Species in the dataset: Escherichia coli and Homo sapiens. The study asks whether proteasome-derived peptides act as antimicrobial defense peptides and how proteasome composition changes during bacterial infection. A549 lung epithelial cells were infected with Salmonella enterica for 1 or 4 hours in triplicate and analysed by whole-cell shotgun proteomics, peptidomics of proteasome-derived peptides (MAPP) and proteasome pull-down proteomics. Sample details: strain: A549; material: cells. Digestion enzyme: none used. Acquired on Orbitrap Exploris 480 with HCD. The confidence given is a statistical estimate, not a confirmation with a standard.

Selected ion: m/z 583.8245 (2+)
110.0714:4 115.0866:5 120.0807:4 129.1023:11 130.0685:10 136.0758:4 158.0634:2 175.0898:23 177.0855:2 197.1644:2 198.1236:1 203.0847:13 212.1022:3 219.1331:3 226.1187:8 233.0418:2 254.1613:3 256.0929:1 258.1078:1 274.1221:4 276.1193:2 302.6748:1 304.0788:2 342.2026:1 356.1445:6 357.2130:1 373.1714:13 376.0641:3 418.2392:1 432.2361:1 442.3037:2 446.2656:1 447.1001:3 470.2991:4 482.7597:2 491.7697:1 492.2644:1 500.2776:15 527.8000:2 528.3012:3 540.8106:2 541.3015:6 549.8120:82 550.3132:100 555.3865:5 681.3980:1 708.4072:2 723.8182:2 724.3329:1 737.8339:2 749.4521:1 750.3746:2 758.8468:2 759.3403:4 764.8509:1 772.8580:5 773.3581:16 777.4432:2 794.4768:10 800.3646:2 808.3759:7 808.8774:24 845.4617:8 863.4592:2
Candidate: KIDIIPNPQE 0.90
Cleavages seen: 4 of 9; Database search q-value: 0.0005
Interpreted peaks:
110.0714 4 unknown
115.0866 5 unknown
120.0807 4 unknown
129.1023 11 unknown
130.0685 10 unknown
136.0758 4 unknown
158.0634 2 unknown
175.0898 23 unknown
177.0855 2 unknown
197.1644 2 unknown
198.1236 1 unknown
203.0847 13 unknown
212.1022 3 unknown
219.1331 3 unknown
226.1187 8 unknown
233.0418 2 unknown
254.1613 3 unknown
256.0929 1 unknown
258.1078 1 y2-H2O
274.1221 4 unknown
276.1193 2 y2
302.6748 1 unknown
304.0788 2 unknown
342.2026 1 unknown
356.1445 6 y3-NH3
357.2130 1 b3
373.1714 13 y3
376.0641 3 unknown
418.2392 1 unknown
432.2361 1 unknown
442.3037 2 a4
446.2656 1 b8²⁺
447.1001 3 unknown
470.2991 4 b4
482.7597 2 unknown
491.7697 1 unknown
492.2644 1 unknown
500.2776 15 unknown
527.8000 2 unknown
528.3012 3 unknown
540.8106 2 unknown
541.3015 6 unknown
549.8120 82 unknown
550.3132 100 unknown
555.3865 5 unknown
681.3980 1 unknown
708.4072 2 unknown
723.8182 2 unknown
724.3329 1 unknown
737.8339 2 unknown
749.4521 1 unknown
750.3746 2 unknown
758.8468 2 unknown
759.3403 4 unknown
764.8509 1 unknown
772.8580 5 unknown
773.3581 16 unknown
777.4432 2 b7-NH3
794.4768 10 b7
800.3646 2 unknown
808.3759 7 unknown
808.8774 24 unknown
845.4617 8 unknown
863.4592 2 unknown